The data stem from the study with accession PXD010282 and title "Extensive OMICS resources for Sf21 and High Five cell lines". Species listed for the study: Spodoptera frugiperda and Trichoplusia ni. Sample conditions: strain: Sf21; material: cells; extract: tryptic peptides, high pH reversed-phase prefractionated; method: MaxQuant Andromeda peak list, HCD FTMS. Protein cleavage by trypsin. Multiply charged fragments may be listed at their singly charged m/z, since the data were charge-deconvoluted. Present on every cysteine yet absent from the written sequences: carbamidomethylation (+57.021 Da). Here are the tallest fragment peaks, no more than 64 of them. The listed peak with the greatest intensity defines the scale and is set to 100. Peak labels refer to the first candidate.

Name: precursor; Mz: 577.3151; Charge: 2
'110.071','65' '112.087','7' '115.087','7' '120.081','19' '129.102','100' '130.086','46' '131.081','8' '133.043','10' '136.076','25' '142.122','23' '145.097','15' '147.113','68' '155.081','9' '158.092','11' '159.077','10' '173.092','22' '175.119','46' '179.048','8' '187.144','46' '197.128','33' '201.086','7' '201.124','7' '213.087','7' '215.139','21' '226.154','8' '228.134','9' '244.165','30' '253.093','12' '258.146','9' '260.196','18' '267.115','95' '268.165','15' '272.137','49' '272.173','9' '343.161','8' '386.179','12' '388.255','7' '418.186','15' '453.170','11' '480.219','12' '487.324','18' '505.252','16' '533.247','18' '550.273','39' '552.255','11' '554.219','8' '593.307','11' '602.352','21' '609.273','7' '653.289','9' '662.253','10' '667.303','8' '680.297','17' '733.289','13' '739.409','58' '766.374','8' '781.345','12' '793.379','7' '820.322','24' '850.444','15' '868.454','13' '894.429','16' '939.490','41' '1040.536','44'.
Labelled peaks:
m/z 147.113: y1 +K
m/z 260.196: y2 +I
m/z 388.255: y3 +Q
m/z 487.324: y4 +V
m/z 602.352: y5 +D
m/z 739.409: y6 +H
m/z 868.454: y7 +E
m/z 939.490: y8 +A
m/z 1040.536: y9 +T
m/z 215.139: b2 +IT
m/z 667.303: b6
m/z 766.374: b7 +V
m/z 894.429: b8 +Q
m/z 129.102: y1-H2O
m/z 130.086: y1-NH3
m/z 850.444: y7-H2O
m/z 197.128: b2-H2O
m/z 268.165: b3-H2O
m/z 187.144: a2
m/z 145.097: internal TA-CO
m/z 155.081: internal TA-H2O
m/z 173.092: internal TA
m/z 201.086: internal AE
m/z 228.134: internal VQ
m/z 253.093: internal HD
m/z 343.161: internal DVQ
m/z 453.170: internal AEHD
m/z 480.219: internal HDVQ
m/z 110.071: H immonium
Call: ITAEHDVQIK
Confidence: 99%
Not ruled out: n/a
Elemental formula: C50H84N14O17
Monoisotopic mass: 1152.6139 Da
Bond coverage: 9 of 9
Precursor neutral mass: 1152.616 Da
Cleavage: one end was not made by the enzyme
Residues whose order the peaks leave open: none